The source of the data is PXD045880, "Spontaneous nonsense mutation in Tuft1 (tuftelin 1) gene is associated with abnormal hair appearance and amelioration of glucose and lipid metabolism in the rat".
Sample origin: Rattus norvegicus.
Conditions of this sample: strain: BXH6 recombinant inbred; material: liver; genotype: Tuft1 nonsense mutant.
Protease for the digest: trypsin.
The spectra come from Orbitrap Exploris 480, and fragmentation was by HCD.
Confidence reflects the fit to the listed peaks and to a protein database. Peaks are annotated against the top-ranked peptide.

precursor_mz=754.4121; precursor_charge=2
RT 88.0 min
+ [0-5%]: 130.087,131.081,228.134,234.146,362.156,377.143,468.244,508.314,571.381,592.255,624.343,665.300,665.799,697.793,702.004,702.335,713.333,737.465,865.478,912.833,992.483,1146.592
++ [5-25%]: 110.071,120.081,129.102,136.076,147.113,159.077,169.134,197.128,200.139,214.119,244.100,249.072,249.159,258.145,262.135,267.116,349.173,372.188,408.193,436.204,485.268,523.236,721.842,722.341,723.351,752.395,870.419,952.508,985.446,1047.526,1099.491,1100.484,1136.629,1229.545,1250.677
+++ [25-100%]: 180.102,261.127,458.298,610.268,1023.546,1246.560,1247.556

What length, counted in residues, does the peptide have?
14 residues long.

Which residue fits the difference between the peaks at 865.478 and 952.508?
It works out to 87.030, which fits serine (S) (residue mass 87.032).

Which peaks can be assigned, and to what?
147.11: y1, 234.15: y2, 752.40: y6, 865.48: y7, 952.51: y8, 1023.55: y9, 1136.63: y10, 1250.68: y11, 159.08: b2, 258.15: b3, 372.19: b4, 485.27: b5, 129.10: y1-H2O, 130.09: y1-NH3, 468.24: b5-NH3, 131.08: a2, 136.08: immonium Y

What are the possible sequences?
#1 SAVNIASIQNYLSK (secure, 99%)
Likely also present: LM(+15.99)FNDFLSSSSDK [z=2] - 261.13: b2, 349.17: y3, 408.19: b3, 436.20: y4, 523.24: y5, 610.27: y6, 723.35: y7, 870.42: y8, 985.45: y9, 1099.49: y10, 1246.56: y11